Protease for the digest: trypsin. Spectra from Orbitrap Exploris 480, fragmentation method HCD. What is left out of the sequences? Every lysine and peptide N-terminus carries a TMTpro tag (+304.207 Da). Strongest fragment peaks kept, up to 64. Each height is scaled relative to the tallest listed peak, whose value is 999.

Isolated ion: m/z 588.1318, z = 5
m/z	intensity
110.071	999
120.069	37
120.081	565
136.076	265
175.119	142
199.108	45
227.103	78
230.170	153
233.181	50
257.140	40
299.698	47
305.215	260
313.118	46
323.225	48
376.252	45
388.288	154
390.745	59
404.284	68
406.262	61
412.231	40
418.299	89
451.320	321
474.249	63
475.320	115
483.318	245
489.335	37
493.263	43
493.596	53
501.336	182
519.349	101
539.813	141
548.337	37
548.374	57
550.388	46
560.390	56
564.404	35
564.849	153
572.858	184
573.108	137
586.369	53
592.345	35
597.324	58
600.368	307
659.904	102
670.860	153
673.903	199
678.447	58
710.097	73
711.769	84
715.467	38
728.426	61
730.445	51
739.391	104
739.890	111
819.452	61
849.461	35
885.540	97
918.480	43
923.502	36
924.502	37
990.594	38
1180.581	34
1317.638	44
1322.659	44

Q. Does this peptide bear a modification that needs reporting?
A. No modification to report.

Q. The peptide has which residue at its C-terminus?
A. Lysine (K)

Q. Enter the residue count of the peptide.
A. Length: 17 residues.

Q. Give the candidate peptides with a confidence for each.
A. LKDYAFIHFDERDGAVK
Posterior probability: 0.99

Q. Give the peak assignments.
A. imm(H) 110.071 | imm(F) 120.081 | y1 451.320 | b5(2+) 600.368 | imm(Y) 136.076 | intact tag 305.215 | b3(2+) 483.318 | b6(2+) 673.903 | y9(2+) 670.860 | b4(2+) 564.849 | y7(2+) 539.813 | y10(2+) 13C 739.890 | y10(2+) 739.391 | b1 418.299 | y4 678.447 | y8(2+) 597.324 | y10(3+) 13C 493.596 | b7(2+) 730.445 | y2 550.388 | y10(3+) 493.263 | internal KD 548.337

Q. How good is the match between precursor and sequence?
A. By calculation the m/z is 588.1348, which means an error of -5.2 ppm.

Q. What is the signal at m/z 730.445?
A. The peak at m/z 730.445 is b7(2+): the first 7 residues (LKDYAFI), charge 2+.

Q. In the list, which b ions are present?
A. b1, b3, b4, b5, b6 and b7.